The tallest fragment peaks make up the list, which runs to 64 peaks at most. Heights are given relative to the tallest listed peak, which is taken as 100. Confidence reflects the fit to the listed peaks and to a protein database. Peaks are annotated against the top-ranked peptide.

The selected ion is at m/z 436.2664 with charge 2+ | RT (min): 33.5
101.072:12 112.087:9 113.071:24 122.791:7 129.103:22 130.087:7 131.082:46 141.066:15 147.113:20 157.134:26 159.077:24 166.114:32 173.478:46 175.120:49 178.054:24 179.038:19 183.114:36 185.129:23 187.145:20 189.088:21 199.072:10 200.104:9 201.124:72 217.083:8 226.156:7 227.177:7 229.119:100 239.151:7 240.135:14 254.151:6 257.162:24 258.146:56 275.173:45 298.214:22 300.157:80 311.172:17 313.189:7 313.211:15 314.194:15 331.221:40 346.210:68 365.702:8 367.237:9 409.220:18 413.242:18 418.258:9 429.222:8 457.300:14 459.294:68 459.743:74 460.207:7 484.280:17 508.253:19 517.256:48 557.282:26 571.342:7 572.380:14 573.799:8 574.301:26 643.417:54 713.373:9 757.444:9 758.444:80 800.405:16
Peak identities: 101.072 Imm-Q, 129.103 y1-H2O, 130.087 y1-NH3, 147.113 y1, 157.134 AI-CO internal, 185.129 AI internal, 200.104 AQ internal, 201.124 a2, 227.177 IL internal, 229.119 b2, 257.162 y2-H2O, 258.146 y2-NH3, 275.173 y2, 298.214 AIL internal, 300.157 b3, 313.189 LAQ internal, 346.210 y3, 413.242 b4, 459.294 y4, 572.380 y5, 643.417 y6, 758.444 y7
Likeliest peptide: IDAILAQK
ID confidence: confident, 99%
Modifications: none | Elemental formula: C39H70N10O12 | Mass error: +0.9 ppm | Matched intensity: 50% | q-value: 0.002 | Species: Nitratidesulfovibrio vulgaris | Measured neutral mass: 870.518 Da

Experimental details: Source organism: Nitratidesulfovibrio vulgaris str. Hildenborough. Cell pellets freeze-thaw lysed, deoxycholate, DTT/IAA, in-solution trypsin digestion, BSA spike, C18 ziptip desalting; nanoLC C18 120-min gradient, Orbitrap Fusion positive mode, CID MS2 in ion trap, label-free. Conditions of this sample: strain: Hildenborough DSM 644; material: whole cell pellet; treatment: no sulfamethoxazole; dose: 0 µM; medium: hydrogen, acetate, sulfate; time: day 31, late stationary phase; extract: tryptic digest of crude extract. Protease: trypsin. MS/MS on Orbitrap Fusion, fragmentation by HCD.